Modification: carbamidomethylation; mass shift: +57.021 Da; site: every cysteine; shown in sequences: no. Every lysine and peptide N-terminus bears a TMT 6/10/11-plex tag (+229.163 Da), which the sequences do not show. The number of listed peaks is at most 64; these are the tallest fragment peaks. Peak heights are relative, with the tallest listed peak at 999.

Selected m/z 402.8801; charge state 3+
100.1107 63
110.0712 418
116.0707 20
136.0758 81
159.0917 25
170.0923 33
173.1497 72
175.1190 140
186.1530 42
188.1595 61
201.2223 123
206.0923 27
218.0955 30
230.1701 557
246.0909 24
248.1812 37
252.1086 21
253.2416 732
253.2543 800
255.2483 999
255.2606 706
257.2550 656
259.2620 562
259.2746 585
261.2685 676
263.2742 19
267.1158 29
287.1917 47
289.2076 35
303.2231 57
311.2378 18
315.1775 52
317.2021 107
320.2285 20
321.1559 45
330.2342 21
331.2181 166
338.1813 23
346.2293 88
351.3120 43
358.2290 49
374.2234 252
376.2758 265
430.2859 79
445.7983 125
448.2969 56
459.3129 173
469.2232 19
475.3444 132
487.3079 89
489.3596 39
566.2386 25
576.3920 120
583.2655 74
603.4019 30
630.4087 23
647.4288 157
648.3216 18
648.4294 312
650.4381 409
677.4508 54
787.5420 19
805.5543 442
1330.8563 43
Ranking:
1. SGIHNMYR [90%]
Chemical formula: C49[13C]4H84N15[15N]O14S; Theoretical neutral mass: 1205.6178 Da; Mass error: +0.5 ppm; Matched intensity: 19%; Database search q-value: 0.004; Taxon: Mytilus galloprovincialis
Fragment assignments:
y_1: 175.1190
y_2: 338.1813
y_3: 469.2232
y_4: 583.2655
b_1: 317.2021
b_2: 374.2234
b_3: 487.3079
y_2-NH3: 321.1559
y_4-NH3: 566.2386
a_1: 289.2076
a_2: 346.2293
a_3: 459.3129
immonium H: 110.0712
immonium Y: 136.0758
cleaved tag: 230.1701

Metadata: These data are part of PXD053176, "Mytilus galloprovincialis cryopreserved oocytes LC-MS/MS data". Species of origin: Mytilus galloprovincialis. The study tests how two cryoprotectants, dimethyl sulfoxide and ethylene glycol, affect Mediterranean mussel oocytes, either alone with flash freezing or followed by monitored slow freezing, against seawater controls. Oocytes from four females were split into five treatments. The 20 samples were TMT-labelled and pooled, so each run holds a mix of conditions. Conditions of this sample: material: oocytes; multiplexed conditions: seawater control, DMSO 1.5 M, ethylene glycol 1.5 M, each cryoprotectant with flash freezing or monitored slow freezing; fraction: 5. Digested with trypsin. Measured on LTQ Orbitrap Elite.